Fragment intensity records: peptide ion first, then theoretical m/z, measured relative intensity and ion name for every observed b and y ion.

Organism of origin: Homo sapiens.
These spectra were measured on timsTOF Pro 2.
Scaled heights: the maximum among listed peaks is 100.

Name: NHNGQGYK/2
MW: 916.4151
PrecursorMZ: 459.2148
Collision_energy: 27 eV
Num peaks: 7
252.109 34 b2
310.176 36 y2
551.232 23 b5
608.254 62 b6
666.321 100 y6
771.317 42 b7
803.379 41 y7

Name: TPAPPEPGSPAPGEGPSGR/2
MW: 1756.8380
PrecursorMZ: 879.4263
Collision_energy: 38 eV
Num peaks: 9
270.145 26 b3
367.198 23 b4
473.247 63 y5
593.293 53 b6
756.363 58 y8
924.453 23 y10
1068.507 100 y12
1165.560 26 y13
1391.655 49 y15

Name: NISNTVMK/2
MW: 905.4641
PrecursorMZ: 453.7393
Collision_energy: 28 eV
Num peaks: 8
278.153 13 y2
377.222 19 y3
429.209 10 b4
478.269 23 y4
530.257 13 b5
592.312 12 y5
679.344 100 y6
792.428 19 y7

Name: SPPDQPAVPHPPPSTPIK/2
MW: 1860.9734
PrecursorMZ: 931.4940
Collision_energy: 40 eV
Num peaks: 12
357.250 32 y3
397.172 41 b4
458.297 56 y4
525.230 26 b5
622.283 28 b6
642.382 24 y6
693.320 25 b7
739.435 13 y7
792.389 29 b8
836.488 66 y8
1026.500 53 b10
1070.599 100 y10

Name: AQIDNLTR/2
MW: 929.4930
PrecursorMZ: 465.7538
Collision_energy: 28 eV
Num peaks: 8
200.103 34 b2
389.251 24 y3
428.214 12 b4
503.294 22 y4
618.321 60 y5
655.341 4 b6
731.405 100 y6
859.463 16 y7

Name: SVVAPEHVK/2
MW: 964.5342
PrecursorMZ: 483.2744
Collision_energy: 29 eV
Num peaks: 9
246.181 33 y2
286.176 33 b3
357.213 19 b4
383.240 20 y3
512.283 27 y4
583.309 11 b6
609.336 100 y5
680.373 63 y6
779.441 71 y7